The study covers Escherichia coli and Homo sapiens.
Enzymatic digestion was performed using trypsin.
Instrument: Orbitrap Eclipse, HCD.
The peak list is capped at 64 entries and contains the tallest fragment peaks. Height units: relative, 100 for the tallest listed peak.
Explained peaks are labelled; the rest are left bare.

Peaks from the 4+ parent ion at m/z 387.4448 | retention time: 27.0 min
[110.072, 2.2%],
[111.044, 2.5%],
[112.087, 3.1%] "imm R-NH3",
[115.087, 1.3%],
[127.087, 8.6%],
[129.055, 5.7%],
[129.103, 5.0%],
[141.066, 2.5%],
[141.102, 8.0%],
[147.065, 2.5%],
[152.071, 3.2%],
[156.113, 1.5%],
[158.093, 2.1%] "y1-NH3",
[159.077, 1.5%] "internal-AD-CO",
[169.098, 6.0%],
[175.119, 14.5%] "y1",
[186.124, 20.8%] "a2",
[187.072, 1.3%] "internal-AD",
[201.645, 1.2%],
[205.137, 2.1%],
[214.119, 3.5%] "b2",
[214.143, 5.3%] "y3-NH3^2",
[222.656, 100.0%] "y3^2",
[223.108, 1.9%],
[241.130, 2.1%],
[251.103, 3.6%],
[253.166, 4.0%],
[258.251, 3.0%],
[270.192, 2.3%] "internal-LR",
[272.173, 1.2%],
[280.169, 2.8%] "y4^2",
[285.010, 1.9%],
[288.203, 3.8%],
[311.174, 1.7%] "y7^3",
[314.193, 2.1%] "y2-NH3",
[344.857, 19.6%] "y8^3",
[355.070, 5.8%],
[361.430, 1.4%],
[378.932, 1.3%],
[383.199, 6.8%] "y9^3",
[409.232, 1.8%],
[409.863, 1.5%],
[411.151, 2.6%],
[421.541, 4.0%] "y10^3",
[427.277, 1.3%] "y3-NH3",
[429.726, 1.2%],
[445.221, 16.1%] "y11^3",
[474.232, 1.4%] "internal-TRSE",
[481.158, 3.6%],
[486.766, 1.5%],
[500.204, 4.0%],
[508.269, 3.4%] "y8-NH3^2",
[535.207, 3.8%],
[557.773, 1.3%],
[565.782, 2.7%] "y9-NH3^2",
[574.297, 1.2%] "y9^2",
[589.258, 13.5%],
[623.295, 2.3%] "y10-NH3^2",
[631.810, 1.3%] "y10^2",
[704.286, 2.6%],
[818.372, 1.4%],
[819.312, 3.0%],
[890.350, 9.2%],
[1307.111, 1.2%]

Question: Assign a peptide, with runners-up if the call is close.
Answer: NVADDTRSEDLRR
Confidence: 0.99
Close rivals: none found

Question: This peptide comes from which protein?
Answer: Serine/arginine-rich splicing factor 10 (SRSF10, O75494, Homo sapiens), residues 16 to 28.

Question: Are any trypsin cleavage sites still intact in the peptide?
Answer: Count: 2. Location: after R7 and R12.